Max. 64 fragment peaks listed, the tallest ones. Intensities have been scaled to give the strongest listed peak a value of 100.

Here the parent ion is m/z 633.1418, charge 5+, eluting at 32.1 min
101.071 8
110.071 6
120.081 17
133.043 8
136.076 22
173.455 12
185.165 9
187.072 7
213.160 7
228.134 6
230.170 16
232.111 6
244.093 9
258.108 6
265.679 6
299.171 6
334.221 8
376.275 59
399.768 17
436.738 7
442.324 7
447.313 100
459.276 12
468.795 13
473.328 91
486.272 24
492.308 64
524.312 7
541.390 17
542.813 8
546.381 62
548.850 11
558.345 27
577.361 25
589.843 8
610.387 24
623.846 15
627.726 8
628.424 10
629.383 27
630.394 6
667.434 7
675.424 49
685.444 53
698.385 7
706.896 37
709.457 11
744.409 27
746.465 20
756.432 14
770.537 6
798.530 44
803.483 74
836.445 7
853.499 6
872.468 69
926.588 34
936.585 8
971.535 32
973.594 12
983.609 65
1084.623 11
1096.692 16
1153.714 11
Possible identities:
1. [TMT6plex]-QTVADQVLVGSYC[Carbamidomethyl]VFSNQGGLVHPK[TMT6plex] | 0.99
PTMs: a TMT 6/10/11-plex tag on the N-terminus, carbamidomethylation on C13 and a TMT 6/10/11-plex tag on K25
Molecular formula: C135[13C]8H227N35[15N]2O41S
Mass error: -0.6 ppm
Observed mass: 3160.673 Da
Labelled peaks: 376.275 is y1, 473.328 is y2, 610.387 is y3, 709.457 is y4, 936.585 is y7, 468.795 is y7^2, 589.843 is y9^2, 706.896 is y11^2, 756.432 is y12^2, 836.445 is y13^2, 459.276 is b2, 558.345 is b3, 629.383 is b4, 744.409 is b5, 872.468 is b6, 971.535 is b7, 1084.623 is b8, 524.312 is y8-NH3^2, 698.385 is y11-NH3^2, 228.134 is GGL internal, 101.071 is imm. Q, 110.071 is imm. H, 120.081 is imm. F, 133.043 is imm. C(cam), 136.076 is imm. Y, 230.170 is whole tag
Probably mixed in: [TMT6plex]-VLVSGLQGLGAEVAK[TMT6plex] (3+), giving 442.324 is b2, 447.313 is y2, 541.390 is b3, 546.381 is y3, 628.424 is b4, 675.424 is y4, 685.444 is b5, 746.465 is y5, 798.530 is b6, 803.483 is y6, 926.588 is b7, 973.594 is y8, 983.609 is b8, 1096.692 is b9, 1153.714 is b10

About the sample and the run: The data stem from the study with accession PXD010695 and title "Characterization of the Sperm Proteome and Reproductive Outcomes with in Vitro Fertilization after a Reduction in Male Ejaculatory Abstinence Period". Organism: Homo sapiens. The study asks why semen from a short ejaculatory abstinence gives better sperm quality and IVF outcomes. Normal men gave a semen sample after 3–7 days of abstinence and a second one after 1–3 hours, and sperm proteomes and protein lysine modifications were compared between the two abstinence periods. Protease used: trypsin. Instrument: Orbitrap Fusion, HCD.